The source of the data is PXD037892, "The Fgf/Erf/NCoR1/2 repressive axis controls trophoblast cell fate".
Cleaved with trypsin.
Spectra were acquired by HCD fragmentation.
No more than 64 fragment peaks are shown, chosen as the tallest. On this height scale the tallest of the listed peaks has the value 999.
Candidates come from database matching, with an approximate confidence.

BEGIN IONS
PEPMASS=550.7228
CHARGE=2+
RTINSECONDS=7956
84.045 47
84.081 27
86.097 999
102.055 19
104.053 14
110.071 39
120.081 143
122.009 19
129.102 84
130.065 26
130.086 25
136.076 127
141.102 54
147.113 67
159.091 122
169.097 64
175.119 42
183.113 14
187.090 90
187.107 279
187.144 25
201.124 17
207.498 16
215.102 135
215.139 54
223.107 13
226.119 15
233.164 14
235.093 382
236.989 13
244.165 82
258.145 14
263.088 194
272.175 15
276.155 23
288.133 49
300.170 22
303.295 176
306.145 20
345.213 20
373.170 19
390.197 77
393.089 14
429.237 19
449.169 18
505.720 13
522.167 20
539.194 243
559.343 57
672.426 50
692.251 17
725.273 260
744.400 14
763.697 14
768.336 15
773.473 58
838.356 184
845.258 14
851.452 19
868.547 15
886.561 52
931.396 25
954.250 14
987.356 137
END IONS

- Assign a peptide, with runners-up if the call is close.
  {"IC(mmts)LWC(mmts)NEK": "near certain, 99%"}

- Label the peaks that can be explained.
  {"86.097": "imm(L/I)", "235.093": "a2", "725.273": "y5", "539.194": "y4", "263.088": "b2", "838.356": "y6", "987.356": "y7", "159.091": "imm(W)", "129.102": "y1-H2O", "390.197": "y3", "147.113": "y1", "84.045": "imm(E-H2O)", "84.081": "imm(K-NH3)", "130.086": "y1-NH3", "276.155": "y2", "300.170": "int LW", "522.167": "y4-NH3", "373.170": "y3-NH3", "102.055": "imm(E)", "449.169": "int C(mmts)LW", "272.175": "int LW-CO", "258.145": "y2-H2O", "393.089": "int C(mmts)NE"}